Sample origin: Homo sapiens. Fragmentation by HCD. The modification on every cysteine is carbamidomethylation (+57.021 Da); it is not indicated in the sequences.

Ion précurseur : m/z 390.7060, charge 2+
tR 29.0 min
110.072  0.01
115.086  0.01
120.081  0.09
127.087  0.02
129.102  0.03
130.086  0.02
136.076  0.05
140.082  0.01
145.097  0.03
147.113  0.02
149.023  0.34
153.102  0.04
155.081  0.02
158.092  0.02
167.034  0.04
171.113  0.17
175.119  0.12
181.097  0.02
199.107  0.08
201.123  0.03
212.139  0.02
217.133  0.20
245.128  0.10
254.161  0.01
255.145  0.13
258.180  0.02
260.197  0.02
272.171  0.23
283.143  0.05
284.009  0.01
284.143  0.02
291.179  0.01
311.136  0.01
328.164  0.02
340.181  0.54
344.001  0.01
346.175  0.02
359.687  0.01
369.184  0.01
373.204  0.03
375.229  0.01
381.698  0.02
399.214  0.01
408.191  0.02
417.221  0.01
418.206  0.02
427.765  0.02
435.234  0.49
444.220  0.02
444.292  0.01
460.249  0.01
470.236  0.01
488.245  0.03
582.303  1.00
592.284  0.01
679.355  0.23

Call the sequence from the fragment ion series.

In neutral form, the 2+ precursor at m/z 390.7060 has a mass of 779.397 Da.

y series | from C-terminus | start H2O + H+ (19.018):
y1 175.119: +156.101 = R
y2 272.171: +97.052 = P
y3 435.234: +163.063 = Y
y4 582.303: +147.069 = F
y5 679.355: +97.052 = P
What is left from the last y ion to MH+: 101.05 = T

From a start of one proton (1.007), the b ions read from the N-terminal end:
b2 199.107: +198.100 = a gap that could be P + T
b3 346.175: +147.068 = F
Step from the last b ion to MH+ less water: 416.22 = unidentified residues

The match is the peptide TPFYPR. Its calculated mass is 779.397 Da.

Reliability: 99%
Interpreted peaks: [(582.303, "y4"), (340.181, "y5++"), (435.234, "y3"), (679.355, "y5"), (272.171, "y2"), (217.133, "int(PF-CO)"), (171.113, "a2"), (255.145, "y2-NH3"), (175.119, "y1"), (245.128, "int(PF)"), (120.081, "imm(F)"), (199.107, "b2"), (283.143, "y4-NH3++"), (136.076, "imm(Y)"), (418.206, "y3-NH3"), (381.698, "p-H2O++"), (408.191, "int(PFY)"), (346.175, "b3"), (328.164, "b3-H2O"), (158.092, "y1-NH3"), (181.097, "b2-H2O"), (417.221, "y3-H2O"), (311.136, "int(FY)"), (254.161, "y2-H2O")]